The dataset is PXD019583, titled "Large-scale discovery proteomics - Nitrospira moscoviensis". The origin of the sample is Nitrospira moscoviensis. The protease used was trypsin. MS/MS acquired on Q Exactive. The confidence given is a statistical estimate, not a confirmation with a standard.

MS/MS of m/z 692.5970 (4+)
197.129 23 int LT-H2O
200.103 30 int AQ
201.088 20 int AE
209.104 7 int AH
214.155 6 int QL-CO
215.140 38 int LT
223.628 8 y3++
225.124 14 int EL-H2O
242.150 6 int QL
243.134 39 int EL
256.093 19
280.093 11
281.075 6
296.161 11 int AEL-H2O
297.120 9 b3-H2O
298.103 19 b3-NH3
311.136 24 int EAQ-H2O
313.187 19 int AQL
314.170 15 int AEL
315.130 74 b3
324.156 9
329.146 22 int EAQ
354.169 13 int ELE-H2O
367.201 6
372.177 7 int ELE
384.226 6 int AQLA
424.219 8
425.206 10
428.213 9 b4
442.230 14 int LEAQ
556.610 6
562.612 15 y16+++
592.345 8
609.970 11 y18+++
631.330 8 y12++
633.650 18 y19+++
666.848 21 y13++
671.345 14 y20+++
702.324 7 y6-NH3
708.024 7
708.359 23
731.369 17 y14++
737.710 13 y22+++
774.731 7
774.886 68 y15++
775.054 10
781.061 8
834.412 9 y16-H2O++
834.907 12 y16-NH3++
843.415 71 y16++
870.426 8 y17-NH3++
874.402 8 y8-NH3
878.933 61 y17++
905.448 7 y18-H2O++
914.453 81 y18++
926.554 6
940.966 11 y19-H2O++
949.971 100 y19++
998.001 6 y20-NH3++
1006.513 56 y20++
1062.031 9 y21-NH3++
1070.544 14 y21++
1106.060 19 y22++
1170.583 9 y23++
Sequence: NAELEAQLAAAHSEASGLLTASGERDR [99%]
Modifications: none
Elemental formula: C113H187N37O44
Precursor mass error: +2.0 ppm
From protein: Putative Outer membrane protein, OmpA/MotB family (NITMOv2_0198, A0A0K2G6R5)
Neutral mass: 2766.359 Da
Stretches of unproven order: N1-E3, S16-E24, R25-R27